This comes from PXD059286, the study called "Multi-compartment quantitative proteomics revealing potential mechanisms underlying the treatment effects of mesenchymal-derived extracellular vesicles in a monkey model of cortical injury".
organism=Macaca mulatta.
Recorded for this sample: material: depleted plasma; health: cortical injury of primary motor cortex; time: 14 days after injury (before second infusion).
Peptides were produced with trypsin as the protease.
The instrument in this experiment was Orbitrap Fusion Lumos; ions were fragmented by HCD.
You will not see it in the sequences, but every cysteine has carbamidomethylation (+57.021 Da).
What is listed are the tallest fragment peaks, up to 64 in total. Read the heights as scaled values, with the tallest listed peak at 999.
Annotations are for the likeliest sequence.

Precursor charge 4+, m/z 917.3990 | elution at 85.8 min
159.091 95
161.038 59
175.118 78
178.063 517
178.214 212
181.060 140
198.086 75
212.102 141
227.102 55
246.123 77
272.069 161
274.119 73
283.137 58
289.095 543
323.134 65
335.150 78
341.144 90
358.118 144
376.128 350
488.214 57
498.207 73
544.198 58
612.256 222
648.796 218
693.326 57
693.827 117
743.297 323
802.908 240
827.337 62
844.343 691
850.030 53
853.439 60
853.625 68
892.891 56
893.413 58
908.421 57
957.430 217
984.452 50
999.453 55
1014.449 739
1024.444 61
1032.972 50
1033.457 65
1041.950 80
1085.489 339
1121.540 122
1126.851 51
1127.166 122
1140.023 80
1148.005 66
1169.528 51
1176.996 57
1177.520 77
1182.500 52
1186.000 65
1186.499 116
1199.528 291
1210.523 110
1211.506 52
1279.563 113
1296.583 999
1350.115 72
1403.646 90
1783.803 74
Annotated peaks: y1 = 175.118, y2 = 335.150, y3 = 498.207, y4 = 612.256, y5 = 743.297, y6 = 844.343, y7 = 957.430, y8 = 1014.449, y9 = 1085.489, y10 = 1199.528, y11 = 1296.583, y11²⁺ = 648.796, y15 = 1783.803, y19²⁺ = 1140.023, y22²⁺ = 1350.115, y29³⁺ = 1169.528, b2 = 289.095, b3 = 376.128, b19²⁺ = 1186.000, y10-NH3 = 1182.500, y11-NH3 = 1279.563, b2-NH3 = 272.069, b3-H2O = 358.118, b4-H2O = 544.198, b19-H2O²⁺ = 1176.996, int PN = 212.102, int PE = 227.102, int SW-CO = 246.123, int SW = 274.119, int PNA = 283.137, int PEN-H2O = 323.134, int PEN = 341.144, int PENF = 488.214, imm W = 159.091, b19²⁺ iso1 = 1186.499
Assignment: CQSWSSMTPHWHEKTPENFPNAGLTMNYCR (prob. 99%)
Mods: only the fixed ones
Monoisotopic mass: 3665.5697 Da
Precursor error: -0.8 ppm
Matched intensity: 71%
Bonds covered: 17 of 29
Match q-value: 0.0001
Source protein: Plasminogen (PLG, P12545)
Protein's organism: Macaca mulatta